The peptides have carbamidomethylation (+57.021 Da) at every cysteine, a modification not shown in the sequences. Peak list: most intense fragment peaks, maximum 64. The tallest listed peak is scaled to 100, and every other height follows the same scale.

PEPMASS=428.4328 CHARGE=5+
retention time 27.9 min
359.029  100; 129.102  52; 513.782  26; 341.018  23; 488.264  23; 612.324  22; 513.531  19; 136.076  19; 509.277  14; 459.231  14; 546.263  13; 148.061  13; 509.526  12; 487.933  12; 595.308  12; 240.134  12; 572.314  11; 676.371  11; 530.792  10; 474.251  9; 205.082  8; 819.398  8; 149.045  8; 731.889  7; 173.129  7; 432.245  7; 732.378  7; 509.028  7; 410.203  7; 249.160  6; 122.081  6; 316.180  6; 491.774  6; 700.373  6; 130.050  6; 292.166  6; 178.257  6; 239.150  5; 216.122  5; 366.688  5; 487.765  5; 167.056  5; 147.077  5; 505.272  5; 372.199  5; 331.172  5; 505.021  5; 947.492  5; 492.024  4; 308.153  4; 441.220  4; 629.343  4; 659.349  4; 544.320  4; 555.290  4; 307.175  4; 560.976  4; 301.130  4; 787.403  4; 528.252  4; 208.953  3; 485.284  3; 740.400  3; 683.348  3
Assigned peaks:
612.324 → y10(2+)
136.076 → immonium Y
459.231 → b4
546.263 → b5
148.061 → y1
595.308 → y5
676.371 → y11(2+)
530.792 → y9(2+)
474.251 → y8(2+)
205.082 → y2
819.398 → y7
731.889 → y12-NH3(2+)
432.245 → y4
410.203 → y7(2+)
130.050 → y1-H2O
366.688 → y6(2+)
147.077 → a2
372.199 → SRQ internal
331.172 → b3
947.492 → y8
441.220 → b4-H2O
659.349 → b6
787.403 → b7
528.252 → b5-H2O
485.284 → RQSI internal
740.400 → y12(2+)
Suggested sequence: SSRQSIQKYIKSHYKVGE
Probability correct: 99%
Modified residues: none | Elemental formula: C94H152N28O29 | Theoretical neutral mass: 2137.1280 Da | Bonds covered: 14 of 17 | Protein's organism: Homo sapiens | Measured neutral mass: 2137.128 Da

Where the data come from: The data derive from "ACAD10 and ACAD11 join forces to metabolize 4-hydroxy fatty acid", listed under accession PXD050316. The sample material stems from Homo sapiens. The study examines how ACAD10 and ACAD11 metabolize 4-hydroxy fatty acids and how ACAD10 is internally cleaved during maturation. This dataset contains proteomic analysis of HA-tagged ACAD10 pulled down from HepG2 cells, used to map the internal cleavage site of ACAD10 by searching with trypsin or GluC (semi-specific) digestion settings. The sample: material: cell lysate affinity pull-down; extract: anti-HA pull-down. Enzyme used for proteolysis: Glu-C. Tandem mass spectra were obtained on Orbitrap Fusion Lumos by means of HCD fragmentation.